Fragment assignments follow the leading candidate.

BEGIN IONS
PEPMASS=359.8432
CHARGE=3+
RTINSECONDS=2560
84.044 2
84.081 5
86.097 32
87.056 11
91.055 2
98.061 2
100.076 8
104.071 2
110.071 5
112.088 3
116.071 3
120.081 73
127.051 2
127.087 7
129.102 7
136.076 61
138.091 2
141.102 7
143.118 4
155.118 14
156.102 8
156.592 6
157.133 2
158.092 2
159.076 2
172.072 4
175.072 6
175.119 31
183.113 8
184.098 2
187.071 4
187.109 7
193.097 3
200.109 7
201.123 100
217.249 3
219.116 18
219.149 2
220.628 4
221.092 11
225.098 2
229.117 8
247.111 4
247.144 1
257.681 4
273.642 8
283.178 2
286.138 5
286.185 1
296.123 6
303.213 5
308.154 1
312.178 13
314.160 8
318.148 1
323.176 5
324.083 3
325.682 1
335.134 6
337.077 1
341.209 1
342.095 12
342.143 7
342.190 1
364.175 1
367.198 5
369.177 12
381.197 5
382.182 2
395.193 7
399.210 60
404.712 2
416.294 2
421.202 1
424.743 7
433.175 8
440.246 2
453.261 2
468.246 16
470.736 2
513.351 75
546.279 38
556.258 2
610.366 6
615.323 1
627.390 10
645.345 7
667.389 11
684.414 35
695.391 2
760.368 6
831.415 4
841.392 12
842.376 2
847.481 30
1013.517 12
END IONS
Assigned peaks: 175.119 [y1 +R], 312.178 [y2 +H], 156.592 [y2++], 399.210 [y3 +S], 200.109 [y3++], 546.279 [y4 +F], 273.642 [y4++], 645.345 [y5 +V], 323.176 [y5++], 760.368 [y6 +D], 831.415 [y7 +A], 247.111 [b2 +M(+15.99)V], 318.148 [b3 +A], 433.175 [b4 +D], 158.092 [y1-NH3], 381.197 [y3-H2O], 382.182 [y3-NH3], 183.113 [b2-CH4SO], 369.177 [b4-CH4SO], 468.246 [b5-CH4SO], 219.116 [a2], 286.138 [internal-VAD], 110.071 [immonium H], 112.088 [immonium R-NH3], 120.081 [immonium F]
Peptide matches:
  M(+15.99)VADVFSHR | high, 99%
Elemental formula: C46H72N14O14S | Calculated mass: 1076.5073 Da | Precursor error: +0.4 ppm | Share of listed intensity explained: 36% | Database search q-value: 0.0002 | Taxon: Homo sapiens | Residues the ladder does not order: M1-V2

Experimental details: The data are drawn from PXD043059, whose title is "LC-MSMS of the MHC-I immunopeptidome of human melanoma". The material is from Homo sapiens. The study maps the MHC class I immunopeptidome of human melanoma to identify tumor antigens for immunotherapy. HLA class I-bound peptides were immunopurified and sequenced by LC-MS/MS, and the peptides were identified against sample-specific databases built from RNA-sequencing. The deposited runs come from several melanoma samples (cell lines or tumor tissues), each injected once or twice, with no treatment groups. The sample: extract: MHC class I immunoprecipitated peptides. Enzyme: none (no digestion step). Instrument used: orbitrap.